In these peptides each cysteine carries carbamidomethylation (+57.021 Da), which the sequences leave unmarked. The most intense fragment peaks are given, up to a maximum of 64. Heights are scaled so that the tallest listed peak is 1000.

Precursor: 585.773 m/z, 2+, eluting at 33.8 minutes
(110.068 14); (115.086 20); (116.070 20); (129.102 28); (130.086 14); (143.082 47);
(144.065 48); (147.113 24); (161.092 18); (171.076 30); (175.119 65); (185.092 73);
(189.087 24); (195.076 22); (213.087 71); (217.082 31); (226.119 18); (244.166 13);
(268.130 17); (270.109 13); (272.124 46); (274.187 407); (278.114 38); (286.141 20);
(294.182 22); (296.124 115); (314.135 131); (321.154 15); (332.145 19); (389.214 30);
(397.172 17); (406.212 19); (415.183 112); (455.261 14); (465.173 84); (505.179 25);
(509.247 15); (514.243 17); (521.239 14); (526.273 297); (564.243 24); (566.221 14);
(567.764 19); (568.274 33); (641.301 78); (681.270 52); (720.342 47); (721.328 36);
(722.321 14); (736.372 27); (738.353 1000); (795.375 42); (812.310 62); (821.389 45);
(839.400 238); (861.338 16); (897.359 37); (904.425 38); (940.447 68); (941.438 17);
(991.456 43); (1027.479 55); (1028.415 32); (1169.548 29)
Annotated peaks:
175.119  y1 +R
274.187  y2 +V
389.214  y3 +D
526.273  y4 +H
641.301  y5 +D
321.154  y5²⁺
738.353  y6 +P
839.400  y7 +T
940.447  y8 +T
1027.479  y9 +S
514.243  y9²⁺
144.065  b1 +(+42.01)-T
332.145  b3 +ST
897.359  b8
509.247  y4-NH3
720.342  y6-H2O
721.328  y6-NH3
821.389  y7-H2O
213.087  b2-H2O
314.135  b3-H2O
415.183  b4-H2O
116.070  a1
161.092  internal ST-CO
171.076  internal ST-H2O
189.087  internal ST
465.173  internal PDHD
564.243  internal PDHDV
Shortlist:
  (+42.01)-TSTTPDHDVR: 0.99
PTMs: acetylation on the N-terminus
Cleavages seen: 9 of 9
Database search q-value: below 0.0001
Measured neutral mass: 1169.531 Da
Probable co-eluting peptide: AASEMCDCVK, charge 2, m/z 585.73; its peaks: b2 143.082, y1 147.113, y3 406.212, y4 521.239, y5 681.270, y6 812.310

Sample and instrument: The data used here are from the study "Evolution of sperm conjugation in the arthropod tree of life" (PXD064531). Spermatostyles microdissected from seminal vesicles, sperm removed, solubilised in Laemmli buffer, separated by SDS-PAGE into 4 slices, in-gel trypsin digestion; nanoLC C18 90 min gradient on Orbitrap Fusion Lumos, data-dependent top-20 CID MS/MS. The sample: organism: Cuerna striata; material: spermatostyles (pooled from several males); extract: SDS-PAGE gel slice, in-gel tryptic digest; fraction: gel slice 3. Enzymatic digestion was performed using trypsin. Analysis was carried out on Orbitrap Fusion Lumos.